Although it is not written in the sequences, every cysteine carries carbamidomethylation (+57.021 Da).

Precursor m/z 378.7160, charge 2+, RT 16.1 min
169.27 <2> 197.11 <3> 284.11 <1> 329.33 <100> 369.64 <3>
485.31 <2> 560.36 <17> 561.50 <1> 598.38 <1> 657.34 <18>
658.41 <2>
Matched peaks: y7²⁺ at 329.33, y7 at 657.34, y6 at 560.36, b2 at 197.11, prec-H2O²⁺ at 369.64, y7 13C at 658.41, y6 13C at 561.50
Matches:
- VPADIGGK (0.90)
Mods: none
Formula: C33H57N9O11
Theoretical neutral mass: 755.4178 Da
Precursor error: -0.4 ppm
Bond coverage: 2 of 7
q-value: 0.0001
Residues the ladder does not order: A3-K8

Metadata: The sample comes from Verticillium longisporum. The sample: strain: Vl43; material: culture supernatant (exoproteome); medium: simulated xylem medium; time: 4 days in test medium after 4 days pre-culture. Peptides were produced with trypsin as the protease. Instrument = LTQ Orbitrap Velos; fragmentation = CID. MS2 resolution: low (0.5 m/z tolerance).